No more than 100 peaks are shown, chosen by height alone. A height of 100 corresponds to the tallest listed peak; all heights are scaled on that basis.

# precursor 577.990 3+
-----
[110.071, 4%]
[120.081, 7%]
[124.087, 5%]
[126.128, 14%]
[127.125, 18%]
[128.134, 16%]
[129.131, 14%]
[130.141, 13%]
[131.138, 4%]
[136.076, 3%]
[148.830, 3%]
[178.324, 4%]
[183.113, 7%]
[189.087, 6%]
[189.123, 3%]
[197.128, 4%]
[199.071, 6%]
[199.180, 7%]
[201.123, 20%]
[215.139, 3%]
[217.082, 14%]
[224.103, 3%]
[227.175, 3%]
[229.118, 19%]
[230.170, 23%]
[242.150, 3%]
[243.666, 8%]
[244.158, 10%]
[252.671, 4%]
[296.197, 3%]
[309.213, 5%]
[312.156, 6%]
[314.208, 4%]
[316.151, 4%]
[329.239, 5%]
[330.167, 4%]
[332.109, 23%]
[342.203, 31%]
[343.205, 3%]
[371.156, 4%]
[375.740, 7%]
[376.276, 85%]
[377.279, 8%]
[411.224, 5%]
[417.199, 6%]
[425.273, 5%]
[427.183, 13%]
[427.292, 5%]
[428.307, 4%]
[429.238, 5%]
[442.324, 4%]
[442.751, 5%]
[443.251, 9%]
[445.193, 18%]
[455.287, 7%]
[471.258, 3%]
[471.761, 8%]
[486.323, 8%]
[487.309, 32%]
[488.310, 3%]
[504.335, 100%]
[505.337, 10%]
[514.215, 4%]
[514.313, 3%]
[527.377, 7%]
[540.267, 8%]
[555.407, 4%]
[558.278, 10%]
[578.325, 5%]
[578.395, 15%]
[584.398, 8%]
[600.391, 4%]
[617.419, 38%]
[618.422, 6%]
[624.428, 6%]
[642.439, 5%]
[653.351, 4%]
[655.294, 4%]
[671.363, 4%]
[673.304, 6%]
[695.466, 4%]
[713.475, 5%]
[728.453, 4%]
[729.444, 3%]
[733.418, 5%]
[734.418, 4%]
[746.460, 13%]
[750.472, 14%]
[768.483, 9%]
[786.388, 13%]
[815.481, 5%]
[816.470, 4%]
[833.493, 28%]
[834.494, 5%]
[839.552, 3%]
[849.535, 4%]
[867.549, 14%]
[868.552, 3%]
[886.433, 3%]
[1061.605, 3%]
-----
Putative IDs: {"LDIISEDISELQK(tmt)": 0.99}
Calculated monoisotopic mass: 1730.9505 Da | Bonds covered: 10 of 12 | Source protein: Nucleoporin p54 (NUP54, Q7Z3B4) | Protein positions: 351-363 | Organism: Homo sapiens | Residues whose order the peaks leave open: L1-D2, S5-E6
Labelled peaks: 126.128: reporter, 127.125: reporter, 128.134: reporter, 129.131: reporter, 130.141: reporter, 131.138: reporter, 189.087: internal-SE-CO, 199.071: internal-SE-H2O, 199.180: internal-II-CO, 201.123: a2, 217.082: internal-SE, 227.175: internal-II, 229.118: b2, 230.170: tag ion, 242.150: internal-LQ, 244.158: y2-NH3 2+, 252.671: y2 2+, 309.213: y3 2+, 312.156: internal-ISE-H2O, 314.208: a3, 316.151: internal-DIS, 330.167: internal-ISE, 332.109: internal-SED, 342.203: b3, 343.205: b3 iso1, 376.276: y1, 377.279: y1 iso1, 427.292: a4, 429.238: internal-DIIS, 443.251: internal-IISE, 445.193: internal-ISED, 455.287: b4, 486.323: y2-H2O, 487.309: y2-NH3, 488.310: y2-NH3 iso1, 504.335: y2, 505.337: y2 iso1, 600.391: y3-NH3, 617.419: y3, 618.422: y3 iso1, 653.351: b6-H2O, 671.363: b6, 728.453: y4-H2O, 746.460: y4, 786.388: b7, 815.481: y5-H2O, 816.470: y5-NH3, 833.493: y5, 834.494: y5 iso1, 1061.605: y7

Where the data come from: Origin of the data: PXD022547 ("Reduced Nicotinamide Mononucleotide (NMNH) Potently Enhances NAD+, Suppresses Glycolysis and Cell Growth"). The sample was obtained from Homo sapiens. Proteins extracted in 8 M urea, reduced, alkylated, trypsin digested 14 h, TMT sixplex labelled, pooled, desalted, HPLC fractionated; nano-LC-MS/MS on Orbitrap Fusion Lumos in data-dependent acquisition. Sample conditions: material: cultured cells. Enzymatic digestion was performed using trypsin. Fragmentation: HCD; instrument: Orbitrap Fusion Lumos.